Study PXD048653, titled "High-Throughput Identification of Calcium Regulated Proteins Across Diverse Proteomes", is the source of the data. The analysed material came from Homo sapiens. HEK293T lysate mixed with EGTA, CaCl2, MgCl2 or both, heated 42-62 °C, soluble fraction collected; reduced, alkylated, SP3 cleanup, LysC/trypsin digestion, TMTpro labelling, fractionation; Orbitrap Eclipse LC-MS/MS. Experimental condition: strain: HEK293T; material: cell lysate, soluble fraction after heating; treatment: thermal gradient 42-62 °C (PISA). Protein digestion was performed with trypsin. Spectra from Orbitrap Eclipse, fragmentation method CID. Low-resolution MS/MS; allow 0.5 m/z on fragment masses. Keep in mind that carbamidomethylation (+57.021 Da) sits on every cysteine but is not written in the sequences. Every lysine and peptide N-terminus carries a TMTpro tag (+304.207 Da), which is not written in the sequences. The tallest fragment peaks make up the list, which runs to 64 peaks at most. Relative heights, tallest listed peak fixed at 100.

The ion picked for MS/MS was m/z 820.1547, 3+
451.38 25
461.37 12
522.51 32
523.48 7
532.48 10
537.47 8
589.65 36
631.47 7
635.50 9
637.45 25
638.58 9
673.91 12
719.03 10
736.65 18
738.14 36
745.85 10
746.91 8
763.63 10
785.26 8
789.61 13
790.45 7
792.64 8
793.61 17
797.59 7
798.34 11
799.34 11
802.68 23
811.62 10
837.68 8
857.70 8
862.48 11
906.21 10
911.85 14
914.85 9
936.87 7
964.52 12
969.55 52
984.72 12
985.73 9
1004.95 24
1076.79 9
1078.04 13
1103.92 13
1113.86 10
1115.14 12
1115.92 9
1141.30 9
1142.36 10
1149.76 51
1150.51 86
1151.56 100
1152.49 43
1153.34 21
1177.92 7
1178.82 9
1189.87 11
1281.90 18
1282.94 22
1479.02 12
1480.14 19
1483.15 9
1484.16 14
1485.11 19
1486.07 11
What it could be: {"GVAVNKPAEFTVDAK": "99%"}
Modified residues: only the fixed ones; Formula: C93[13C]21H187N21[15N]6O31; Precursor error: +0.4 ppm; Share of listed intensity explained: 41%; Species: Homo sapiens; Observed mass: 2457.442 Da
Interpreted peaks: y1 451.38; b2 461.37; y2 522.51; y2+i 523.48; b3 532.48; b6(2+) 589.65; b4 631.47; y3 637.45; y3+i 638.58; b8(2+) 673.91; y4 736.65; b9(2+) 738.14; b10-H2O(2+) 802.68; b10(2+) 811.62; y5 837.68; y10(2+) 857.70; b11(2+) 862.48; b12(2+) 911.85; y11(2+) 914.85; y12(2+) 964.52; b13(2+) 969.55; y6 984.72; y6+i 985.73; b14(2+) 1004.95; y7 1113.86; b6 1177.92; y9 1281.90